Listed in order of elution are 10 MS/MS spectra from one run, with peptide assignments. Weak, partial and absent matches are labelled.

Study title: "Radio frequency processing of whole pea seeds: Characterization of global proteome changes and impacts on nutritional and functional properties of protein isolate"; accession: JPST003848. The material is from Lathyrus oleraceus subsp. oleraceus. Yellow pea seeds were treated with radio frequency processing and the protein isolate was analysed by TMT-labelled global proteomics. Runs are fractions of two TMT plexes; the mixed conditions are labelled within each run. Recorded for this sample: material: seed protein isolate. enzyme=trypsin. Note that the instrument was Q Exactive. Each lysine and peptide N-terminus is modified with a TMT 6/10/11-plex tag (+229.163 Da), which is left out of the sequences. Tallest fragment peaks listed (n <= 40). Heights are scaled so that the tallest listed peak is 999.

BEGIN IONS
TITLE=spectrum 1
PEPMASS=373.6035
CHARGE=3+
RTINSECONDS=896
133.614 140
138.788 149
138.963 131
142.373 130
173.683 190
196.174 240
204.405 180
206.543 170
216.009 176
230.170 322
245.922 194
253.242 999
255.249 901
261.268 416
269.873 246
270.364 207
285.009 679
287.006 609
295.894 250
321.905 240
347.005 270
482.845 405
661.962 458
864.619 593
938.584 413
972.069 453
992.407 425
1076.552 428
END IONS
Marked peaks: no ion series assigned
Candidates, best first: unidentified

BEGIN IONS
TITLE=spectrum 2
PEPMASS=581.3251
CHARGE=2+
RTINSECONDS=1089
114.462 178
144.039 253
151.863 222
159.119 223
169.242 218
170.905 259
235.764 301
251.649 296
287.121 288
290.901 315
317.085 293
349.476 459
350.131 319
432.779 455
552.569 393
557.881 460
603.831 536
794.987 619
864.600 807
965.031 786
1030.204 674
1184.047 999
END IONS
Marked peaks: no ion series assigned
Candidates, best first: unidentified

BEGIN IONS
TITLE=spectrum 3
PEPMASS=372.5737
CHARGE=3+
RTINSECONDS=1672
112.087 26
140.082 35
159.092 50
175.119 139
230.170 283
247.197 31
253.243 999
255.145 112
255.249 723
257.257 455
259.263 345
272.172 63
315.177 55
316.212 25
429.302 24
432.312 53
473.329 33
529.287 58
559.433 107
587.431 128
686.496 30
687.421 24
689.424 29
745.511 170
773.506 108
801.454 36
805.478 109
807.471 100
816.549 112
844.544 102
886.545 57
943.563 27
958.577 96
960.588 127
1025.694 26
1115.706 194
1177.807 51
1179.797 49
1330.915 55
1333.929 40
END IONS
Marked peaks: no ion series assigned
Candidates, best first: none found

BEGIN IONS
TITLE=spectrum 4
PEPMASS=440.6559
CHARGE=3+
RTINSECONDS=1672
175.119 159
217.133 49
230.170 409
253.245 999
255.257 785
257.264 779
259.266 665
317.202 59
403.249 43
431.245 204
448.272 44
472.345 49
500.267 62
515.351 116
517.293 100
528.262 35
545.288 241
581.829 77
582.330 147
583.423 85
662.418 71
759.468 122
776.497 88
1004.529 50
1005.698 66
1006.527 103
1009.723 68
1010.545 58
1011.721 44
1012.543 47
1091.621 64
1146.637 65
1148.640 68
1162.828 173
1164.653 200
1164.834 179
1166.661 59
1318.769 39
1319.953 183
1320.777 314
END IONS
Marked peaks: no ion series assigned
Candidates, best first: not identified

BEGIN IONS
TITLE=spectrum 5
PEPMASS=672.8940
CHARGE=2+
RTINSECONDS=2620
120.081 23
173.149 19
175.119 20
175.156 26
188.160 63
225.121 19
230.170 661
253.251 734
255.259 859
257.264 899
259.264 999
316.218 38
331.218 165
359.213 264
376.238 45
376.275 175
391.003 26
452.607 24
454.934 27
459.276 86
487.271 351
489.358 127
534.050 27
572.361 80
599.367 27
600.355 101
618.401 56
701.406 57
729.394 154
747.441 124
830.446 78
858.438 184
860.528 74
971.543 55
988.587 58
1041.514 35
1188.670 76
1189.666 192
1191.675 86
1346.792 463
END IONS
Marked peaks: no ion series assigned
Candidates, best first: unidentified

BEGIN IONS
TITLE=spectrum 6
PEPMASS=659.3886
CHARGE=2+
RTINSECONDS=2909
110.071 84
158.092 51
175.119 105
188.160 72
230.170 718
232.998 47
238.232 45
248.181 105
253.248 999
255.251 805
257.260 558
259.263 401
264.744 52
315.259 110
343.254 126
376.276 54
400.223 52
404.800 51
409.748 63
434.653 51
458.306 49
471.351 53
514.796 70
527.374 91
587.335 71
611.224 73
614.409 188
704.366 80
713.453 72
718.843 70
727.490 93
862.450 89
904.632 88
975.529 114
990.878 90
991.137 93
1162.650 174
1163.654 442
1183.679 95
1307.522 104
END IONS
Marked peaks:
- 175.119: y1 +R
- 704.366: y6
- 975.529: y9 +LAS
- 343.254: b1 +L
- 527.374: b3 +LA
- 614.409: b4 +S
- 727.490: b5 +L
- 158.092: y1-NH3
- 315.259: a1
- 230.170: tag ion
Candidates, best first:
- LLASLQNSSR	fairly high
Formula: C53[13C]4H101N16[15N]O18
Calculated monoisotopic mass: 1316.7615 Da
Intensity explained: 25%
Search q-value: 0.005
Residues whose order the peaks leave open: L2-A3, Q6-S9

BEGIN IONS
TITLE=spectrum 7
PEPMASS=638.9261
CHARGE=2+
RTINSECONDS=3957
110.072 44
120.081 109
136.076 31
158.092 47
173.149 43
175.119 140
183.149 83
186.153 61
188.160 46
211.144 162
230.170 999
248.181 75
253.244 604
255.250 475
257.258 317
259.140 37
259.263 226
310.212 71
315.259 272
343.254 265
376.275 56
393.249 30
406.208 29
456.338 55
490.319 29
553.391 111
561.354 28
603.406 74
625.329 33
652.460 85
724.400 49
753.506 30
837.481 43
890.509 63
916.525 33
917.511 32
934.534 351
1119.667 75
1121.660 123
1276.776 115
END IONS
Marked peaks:
- 376.275: y1 +K
- 490.319: y2 +N
- 561.354: y3 +A
- 343.254: b1 +L
- 456.338: b2 +L
- 603.406: b3 +F
- 315.259: a1
- 120.081: F immonium
- 230.170: tag ion
Candidates, best first:
- LLFIANK	very low
- LIFLANK	very low
- ILTTRSK	very low
Another precursor seems to contribute: LPLVTTFTR [z=2] - y1 175.119, b3 553.391, y5 625.329, b4 652.460, y6 724.400, b5 753.506, y7 837.481, y8 934.534

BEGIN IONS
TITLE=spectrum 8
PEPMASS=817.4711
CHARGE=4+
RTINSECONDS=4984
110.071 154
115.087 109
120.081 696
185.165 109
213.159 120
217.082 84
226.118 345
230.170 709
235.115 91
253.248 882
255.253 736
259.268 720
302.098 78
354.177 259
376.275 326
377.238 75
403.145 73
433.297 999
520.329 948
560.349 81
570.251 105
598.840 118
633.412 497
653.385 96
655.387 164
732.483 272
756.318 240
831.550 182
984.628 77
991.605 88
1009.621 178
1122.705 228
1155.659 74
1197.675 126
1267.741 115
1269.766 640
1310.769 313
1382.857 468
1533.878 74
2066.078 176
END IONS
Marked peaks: no ion series assigned
Candidates, best first: unassigned

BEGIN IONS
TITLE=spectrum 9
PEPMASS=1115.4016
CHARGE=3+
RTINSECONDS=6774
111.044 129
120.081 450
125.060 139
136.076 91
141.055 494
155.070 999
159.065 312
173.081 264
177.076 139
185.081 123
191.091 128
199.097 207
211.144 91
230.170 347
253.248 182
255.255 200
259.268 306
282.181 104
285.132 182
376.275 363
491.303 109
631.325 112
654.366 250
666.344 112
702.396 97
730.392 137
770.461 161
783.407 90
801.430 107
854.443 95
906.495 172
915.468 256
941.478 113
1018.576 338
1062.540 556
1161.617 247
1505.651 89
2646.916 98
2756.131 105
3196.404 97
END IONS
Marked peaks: no ion series assigned
Candidates, best first: unassigned

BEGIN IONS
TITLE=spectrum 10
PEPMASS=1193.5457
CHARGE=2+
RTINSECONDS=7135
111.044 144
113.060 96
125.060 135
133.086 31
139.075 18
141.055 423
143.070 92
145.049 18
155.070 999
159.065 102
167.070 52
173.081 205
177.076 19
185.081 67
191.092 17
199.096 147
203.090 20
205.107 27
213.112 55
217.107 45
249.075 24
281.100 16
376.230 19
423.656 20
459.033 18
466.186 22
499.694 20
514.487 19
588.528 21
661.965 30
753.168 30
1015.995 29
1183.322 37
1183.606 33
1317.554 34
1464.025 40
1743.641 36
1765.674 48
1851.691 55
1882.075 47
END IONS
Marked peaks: no ion series assigned
Candidates, best first: unassigned